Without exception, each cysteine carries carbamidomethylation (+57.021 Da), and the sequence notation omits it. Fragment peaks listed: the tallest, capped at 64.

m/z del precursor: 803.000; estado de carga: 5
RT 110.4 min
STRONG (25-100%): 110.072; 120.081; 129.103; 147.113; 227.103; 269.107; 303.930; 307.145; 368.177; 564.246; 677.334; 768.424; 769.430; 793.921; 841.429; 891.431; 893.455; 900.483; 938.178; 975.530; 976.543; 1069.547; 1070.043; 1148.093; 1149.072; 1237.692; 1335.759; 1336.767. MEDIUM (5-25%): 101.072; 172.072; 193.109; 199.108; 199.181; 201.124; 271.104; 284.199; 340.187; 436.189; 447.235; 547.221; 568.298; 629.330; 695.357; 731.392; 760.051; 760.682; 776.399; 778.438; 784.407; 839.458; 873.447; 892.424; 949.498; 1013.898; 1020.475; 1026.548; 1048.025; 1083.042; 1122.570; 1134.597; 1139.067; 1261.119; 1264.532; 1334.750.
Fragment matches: 147.113: y1 | 307.145: y2 | 436.189: y3 | 564.246: y4 | 677.334: y5 | 776.399: y6 | 891.431: y7 | 1020.475: y8 | 1264.532: y10 | 1048.025: b18^2 | 1148.093: b20^2 | 1261.119: b22^2 | 129.103: y1-H2O | 547.221: y4-NH3 | 1083.042: b19-NH3^2 | 1139.067: b20-H2O^2 | 340.187: int(LPE) | 568.298: int(PELLD) | 101.072: imm Q | 110.072: imm H | 120.081: imm F
Peptide: FDLHTSSHLDTLLEKEDLSLPELLDEEDVLQECK (probable)
Modifications: only the fixed ones
Formula: C174H276N42O64S
Theoretical neutral mass: 4009.9354 Da
Explained intensity: 32%
Backbone bonds with an ion: 12 of 33
Species: Mus musculus
Neutral mass: 4009.964 Da
Residues the ladder does not order: F1-L18, S19-L20, P21-E22, D25-E26

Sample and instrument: The sample material stems from Mus musculus. Sample details: genotype: wild type; health: healthy. The proteins underwent trypsin digestion. Instrument: Q Exactive HF-X, HCD.